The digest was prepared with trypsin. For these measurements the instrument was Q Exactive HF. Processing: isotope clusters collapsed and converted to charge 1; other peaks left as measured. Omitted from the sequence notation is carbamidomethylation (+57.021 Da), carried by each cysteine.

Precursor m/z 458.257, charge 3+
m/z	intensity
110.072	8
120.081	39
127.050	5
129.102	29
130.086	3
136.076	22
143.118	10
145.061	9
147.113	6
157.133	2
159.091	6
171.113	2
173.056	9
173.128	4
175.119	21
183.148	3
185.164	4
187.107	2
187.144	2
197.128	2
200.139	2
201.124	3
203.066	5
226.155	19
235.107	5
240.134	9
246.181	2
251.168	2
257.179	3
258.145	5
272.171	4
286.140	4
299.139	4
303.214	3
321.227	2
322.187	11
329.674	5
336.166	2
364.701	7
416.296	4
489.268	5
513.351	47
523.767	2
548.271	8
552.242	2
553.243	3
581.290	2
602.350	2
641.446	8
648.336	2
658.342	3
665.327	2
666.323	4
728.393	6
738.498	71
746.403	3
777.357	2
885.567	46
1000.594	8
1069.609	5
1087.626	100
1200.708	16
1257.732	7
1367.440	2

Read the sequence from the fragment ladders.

The precursor m/z of 458.257 at charge 3+ translates to a neutral mass of 1371.749 Da.

The y ions, taken from the C-terminus, build up from water plus a proton (19.018):
y1 175.119: +156.101 = R
y2 303.214: +128.095 = K
y3 416.296: +113.082 = L/I
y4 513.351: +97.055 = P
y5 641.446: +128.095 = K
y6 738.498: +97.052 = P
y7 885.567: +147.069 = F
y8 1000.594: +115.027 = D
y9 1087.626: +87.032 = S
y10 1200.708: +113.082 = L/I
y11 1257.732: +57.024 = G
Spacing between the final y ion and MH+: 115.02 = D

b series, read from the N-terminus, starting from a proton (1.007):
b2 173.056: +172.049 = a mass that would fit D + G
b3 286.140: +113.084 = L/I

The match is the peptide DGLSDFPKPLKR. Its calculated mass is 1371.751 Da. The steps do not tell L from I, so the letters chosen there are not shown by the ladders.

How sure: 0.99
Explained peaks:
imm. F	120.081
internal GL-CO	143.118
a2	145.061
internal GL	171.113
b2	173.056
internal LS-CO	173.128
y1	175.119
y3-NH3++	200.139
internal LS	201.124
internal SD	203.066
internal PK	226.155
y4++	257.179
a3	258.145
b3	286.140
y2	303.214
y5++	321.227
y3	416.296
y4	513.351
y5	641.446
y6	738.498
y7	885.567
y8	1000.594
y9-H2O	1069.609
y9	1087.626
y10	1200.708
y11	1257.732